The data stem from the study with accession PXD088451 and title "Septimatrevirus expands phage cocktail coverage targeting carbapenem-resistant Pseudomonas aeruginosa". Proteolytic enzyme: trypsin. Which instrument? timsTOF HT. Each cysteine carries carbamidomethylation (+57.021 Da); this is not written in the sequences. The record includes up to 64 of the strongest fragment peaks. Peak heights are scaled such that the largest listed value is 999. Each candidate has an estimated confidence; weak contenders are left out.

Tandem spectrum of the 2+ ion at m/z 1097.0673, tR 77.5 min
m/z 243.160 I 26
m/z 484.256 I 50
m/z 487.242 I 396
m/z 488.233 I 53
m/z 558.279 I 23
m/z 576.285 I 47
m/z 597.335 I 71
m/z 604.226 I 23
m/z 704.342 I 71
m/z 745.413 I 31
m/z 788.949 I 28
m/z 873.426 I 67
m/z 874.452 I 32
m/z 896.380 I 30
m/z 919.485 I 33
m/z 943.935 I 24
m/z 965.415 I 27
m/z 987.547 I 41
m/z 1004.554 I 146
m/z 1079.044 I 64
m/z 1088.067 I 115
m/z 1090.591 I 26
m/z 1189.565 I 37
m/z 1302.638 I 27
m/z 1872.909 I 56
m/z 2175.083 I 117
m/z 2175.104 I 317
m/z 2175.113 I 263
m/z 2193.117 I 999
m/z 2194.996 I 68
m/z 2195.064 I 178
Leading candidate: IQNQLFFIATQNAQAW[Oxidation]QR, probability 0.35
Assigned peaks: 2193.117 [precursor], 487.242 [y3-H2O], 1004.554 [b8], 1088.067 [precursor-H2O^2], 597.335 [b5], 704.342 [y5], 1872.909 [b16-H2O], 488.233 [y3-NH3], 484.256 [b4], 576.285 [y4], 987.547 [b8-NH3], 1189.565 [y10], 919.485 [y15^2], 874.452 [b7-NH3], 1302.638 [y11], 558.279 [y4-H2O]